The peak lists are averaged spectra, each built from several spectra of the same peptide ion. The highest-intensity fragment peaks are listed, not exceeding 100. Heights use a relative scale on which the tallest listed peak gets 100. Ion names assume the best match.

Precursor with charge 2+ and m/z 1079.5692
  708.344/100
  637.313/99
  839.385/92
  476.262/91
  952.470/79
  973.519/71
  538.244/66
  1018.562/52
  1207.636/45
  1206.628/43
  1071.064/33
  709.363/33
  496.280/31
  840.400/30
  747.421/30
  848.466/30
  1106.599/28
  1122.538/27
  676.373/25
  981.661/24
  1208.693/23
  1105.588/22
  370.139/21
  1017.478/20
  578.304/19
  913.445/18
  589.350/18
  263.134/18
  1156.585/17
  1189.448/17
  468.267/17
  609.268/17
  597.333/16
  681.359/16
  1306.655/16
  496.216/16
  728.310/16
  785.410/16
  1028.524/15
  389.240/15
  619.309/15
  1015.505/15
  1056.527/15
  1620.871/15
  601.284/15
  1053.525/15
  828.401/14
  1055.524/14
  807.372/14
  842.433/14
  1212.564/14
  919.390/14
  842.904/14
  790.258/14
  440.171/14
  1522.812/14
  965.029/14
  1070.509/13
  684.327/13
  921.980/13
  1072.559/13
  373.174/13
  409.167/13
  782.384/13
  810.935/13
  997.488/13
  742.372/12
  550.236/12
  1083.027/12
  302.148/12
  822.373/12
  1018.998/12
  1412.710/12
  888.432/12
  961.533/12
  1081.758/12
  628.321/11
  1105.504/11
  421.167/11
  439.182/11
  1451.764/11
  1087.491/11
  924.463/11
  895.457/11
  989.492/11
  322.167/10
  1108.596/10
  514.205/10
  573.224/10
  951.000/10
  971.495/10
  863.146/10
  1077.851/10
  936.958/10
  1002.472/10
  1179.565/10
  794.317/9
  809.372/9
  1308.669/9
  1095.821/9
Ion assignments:
389.240: y3
476.262: y4
589.350: y5
676.373: y6
747.421: y7
848.466: y8
961.533: y9
1018.562: y10
1105.588: y11
1206.628: y12
1620.871: y16
810.935: y16^2+
973.519: y19^2+
439.182: b4
538.244: b5
637.313: b6
708.344: b7
839.385: b8
952.470: b9
1053.525: b10
965.029: y19-NH3^2+
421.167: b4-H2O
619.309: b6-H2O
1122.538: b11-H2O
1179.565: b12-H2O
924.463: a9
1071.064: p-NH3^2+
302.148: int VAM
840.400: b8 13C
1106.599: y11 13C
1207.636: y12 13C
Peptide call: PDPEVVAMLTSGLTASISLEK
Chance of being right: 0.99
Alternatives: none
Calculated mass: 2157.1239 Da

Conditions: In terms of species, the sample is from Zea mays. Precursors were fragmented using CID.